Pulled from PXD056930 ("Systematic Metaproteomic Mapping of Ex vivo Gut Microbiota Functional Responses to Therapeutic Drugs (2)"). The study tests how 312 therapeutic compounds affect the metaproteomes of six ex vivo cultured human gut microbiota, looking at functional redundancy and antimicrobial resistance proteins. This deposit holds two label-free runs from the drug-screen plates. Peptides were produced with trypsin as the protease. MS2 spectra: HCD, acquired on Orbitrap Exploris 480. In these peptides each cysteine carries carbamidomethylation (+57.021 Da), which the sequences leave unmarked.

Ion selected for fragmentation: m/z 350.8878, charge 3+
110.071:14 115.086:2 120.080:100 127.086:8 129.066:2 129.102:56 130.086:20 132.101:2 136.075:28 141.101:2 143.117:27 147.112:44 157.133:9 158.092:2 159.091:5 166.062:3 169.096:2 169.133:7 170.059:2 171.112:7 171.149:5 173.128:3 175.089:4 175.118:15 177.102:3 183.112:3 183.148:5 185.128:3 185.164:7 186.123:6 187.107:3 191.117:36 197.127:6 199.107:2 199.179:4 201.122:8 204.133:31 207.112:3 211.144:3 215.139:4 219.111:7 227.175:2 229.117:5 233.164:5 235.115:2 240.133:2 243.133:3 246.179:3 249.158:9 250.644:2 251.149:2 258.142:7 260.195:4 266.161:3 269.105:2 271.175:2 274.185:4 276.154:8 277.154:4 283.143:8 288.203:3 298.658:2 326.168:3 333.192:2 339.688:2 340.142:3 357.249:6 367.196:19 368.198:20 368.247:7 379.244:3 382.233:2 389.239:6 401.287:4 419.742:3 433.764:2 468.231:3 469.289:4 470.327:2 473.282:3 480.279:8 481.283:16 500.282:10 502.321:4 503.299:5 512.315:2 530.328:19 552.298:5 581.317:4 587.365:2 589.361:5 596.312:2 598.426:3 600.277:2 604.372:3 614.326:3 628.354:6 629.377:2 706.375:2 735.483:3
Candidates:
  LAMHKLPIK (very strong)
Chemical formula: C49H87N13O10S; Precursor mass error: -0.4 ppm; Share of listed intensity explained: 23%
Labelled peaks:
Imm-H: 110.07
y_1-18: 129.10
y_1-17: 130.09
y_1: 147.11
a_2: 157.13
b_2: 185.13
y_2: 260.20
y_3: 357.25
y_6^2: 368.25
y_7^2: 433.76
y_8^2: 469.29
y_4: 470.33
b_5: 581.32
y_5: 598.43
y_6: 735.48